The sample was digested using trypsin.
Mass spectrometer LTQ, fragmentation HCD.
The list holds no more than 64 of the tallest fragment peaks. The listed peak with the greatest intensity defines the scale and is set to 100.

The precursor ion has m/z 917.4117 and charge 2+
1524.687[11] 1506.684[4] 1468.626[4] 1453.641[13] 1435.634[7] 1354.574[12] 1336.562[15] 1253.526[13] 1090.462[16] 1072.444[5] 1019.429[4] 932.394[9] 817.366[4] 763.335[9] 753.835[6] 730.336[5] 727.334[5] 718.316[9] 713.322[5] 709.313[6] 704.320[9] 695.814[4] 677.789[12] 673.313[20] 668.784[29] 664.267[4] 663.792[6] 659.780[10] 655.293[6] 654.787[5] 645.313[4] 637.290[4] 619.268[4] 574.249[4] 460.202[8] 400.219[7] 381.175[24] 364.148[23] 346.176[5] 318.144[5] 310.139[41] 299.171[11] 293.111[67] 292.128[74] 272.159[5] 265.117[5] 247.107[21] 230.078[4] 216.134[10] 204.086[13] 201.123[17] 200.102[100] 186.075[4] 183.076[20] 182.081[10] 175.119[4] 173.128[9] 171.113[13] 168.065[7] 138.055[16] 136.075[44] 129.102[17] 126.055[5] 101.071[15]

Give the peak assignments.
182.081	y1
310.139	y2
381.175	y3
216.134	b2
460.202	b4
574.249	b6
673.313	b7
730.336	b8
817.366	b9
932.394	b10
1019.429	b11
1090.462	b12
1253.526	b13
1354.574	b14
677.789	b14++
1453.641	b15
1524.687	b16
292.128	y2-H2O
293.111	y2-NH3
364.148	y3-NH3
1072.444	b12-H2O
1336.562	b14-H2O
668.784	b14-H2O++
1435.634	b15-H2O
718.316	b15-H2O++
753.835	b16-H2O++
171.113	internal VA
173.128	internal TV-CO
200.102	internal AQ
201.123	internal TV
230.078	internal DGG
247.107	internal YT-H2O
265.117	internal YT
272.159	internal TVA
299.171	internal VAQ
400.219	internal TVAQ
101.071	imm(Q)
136.075	imm(Y)

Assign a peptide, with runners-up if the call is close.
SKEDGGVGSDSAYTVAQY
ID confidence: 0.99

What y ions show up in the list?
y1, y2 and y3.

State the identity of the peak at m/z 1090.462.
The ion b12 gives the peak at m/z 1090.462; it corresponds to the first 12 residues (SKEDGGVGSDSA), charge 1+.

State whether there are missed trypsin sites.
1 missed, following K2.